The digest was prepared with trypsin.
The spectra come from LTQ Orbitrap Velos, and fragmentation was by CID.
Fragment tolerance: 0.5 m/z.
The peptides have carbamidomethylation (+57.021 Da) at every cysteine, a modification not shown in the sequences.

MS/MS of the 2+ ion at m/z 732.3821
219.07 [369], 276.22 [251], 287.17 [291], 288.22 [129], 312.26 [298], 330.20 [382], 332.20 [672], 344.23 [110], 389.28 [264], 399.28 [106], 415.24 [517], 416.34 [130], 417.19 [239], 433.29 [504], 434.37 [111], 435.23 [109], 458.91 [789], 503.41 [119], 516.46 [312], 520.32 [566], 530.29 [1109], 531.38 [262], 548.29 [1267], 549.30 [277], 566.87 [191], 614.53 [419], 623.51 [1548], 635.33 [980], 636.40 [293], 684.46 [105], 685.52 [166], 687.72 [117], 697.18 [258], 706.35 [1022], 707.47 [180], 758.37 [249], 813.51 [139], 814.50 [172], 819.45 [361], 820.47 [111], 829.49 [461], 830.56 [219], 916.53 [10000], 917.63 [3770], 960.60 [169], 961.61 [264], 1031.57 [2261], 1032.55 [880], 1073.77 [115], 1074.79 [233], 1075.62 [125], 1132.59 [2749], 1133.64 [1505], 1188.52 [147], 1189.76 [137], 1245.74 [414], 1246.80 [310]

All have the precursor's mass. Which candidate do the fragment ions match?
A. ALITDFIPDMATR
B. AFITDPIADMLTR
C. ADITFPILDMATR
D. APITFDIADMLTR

Chosen: B (AFITDPIADMLTR). In terms of matched b and y ions, the counts are 4 for A, 23 for B, 9 for C and 12 for D.

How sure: 0.99
Ions assigned: {"y8": 916.53, "y8 iso1": 917.63, "y10": 1132.59, "y9": 1031.57, "y11++": 623.51, "y10 iso1": 1133.64, "b5": 548.29, "b5-H2O": 530.29, "y6": 706.35, "y5": 635.33, "y9 iso1": 1032.55, "y8++": 458.91, "b3": 332.20, "b4-H2O": 415.24, "b4": 433.29, "b8": 829.49, "y11": 1245.74, "b2": 219.07, "y7": 819.45, "y9++": 516.46, "y11 iso1": 1246.80, "y5 iso1": 636.40, "b5 iso1": 549.30, "y3": 389.28, "b5-H2O iso1": 531.38, "y2": 276.22, "b7": 758.37, "b8 iso1": 830.56, "y6 iso1": 707.47, "b4-H2O iso1": 416.34, "b4 iso1": 434.37, "y7 iso1": 820.47}